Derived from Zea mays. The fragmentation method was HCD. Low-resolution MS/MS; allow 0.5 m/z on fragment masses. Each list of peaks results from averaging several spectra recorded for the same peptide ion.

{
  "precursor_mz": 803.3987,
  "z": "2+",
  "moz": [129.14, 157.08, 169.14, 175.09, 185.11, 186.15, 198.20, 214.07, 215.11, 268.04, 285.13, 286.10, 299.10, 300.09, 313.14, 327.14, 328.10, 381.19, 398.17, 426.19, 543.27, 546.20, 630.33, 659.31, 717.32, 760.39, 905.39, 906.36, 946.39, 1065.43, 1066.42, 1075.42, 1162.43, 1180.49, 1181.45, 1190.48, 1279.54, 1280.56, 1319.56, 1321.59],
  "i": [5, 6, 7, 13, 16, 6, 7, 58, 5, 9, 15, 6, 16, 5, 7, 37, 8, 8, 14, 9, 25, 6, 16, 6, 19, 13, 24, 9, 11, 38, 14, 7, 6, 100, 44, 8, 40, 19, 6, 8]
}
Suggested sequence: GGVLVDC(+57.02)TSSSPSLAR
Estimated confidence: 99%
Modified residues: carbamidomethylation on C7
Monoisotopic mass: 1604.7828 Da
Matched intensity: 75%
Backbone bonds with an ion: 9 of 15
Fragment annotation: 157.08 (y1-H2O) | 175.09 (y1) | 214.07 (b3) | 299.10 (a4) | 327.14 (b4) | 398.17 (a5) | 426.19 (b5) | 543.27 (y5) | 630.33 (y6) | 717.32 (y7) | 905.39 (y9) | 906.36 (y9 isotope) | 1065.43 (y10) | 1066.42 (y10 isotope) | 1162.43 (y11-H2O) | 1180.49 (y11) | 1181.45 (y11 isotope) | 1279.54 (y12) | 1280.56 (y12 isotope)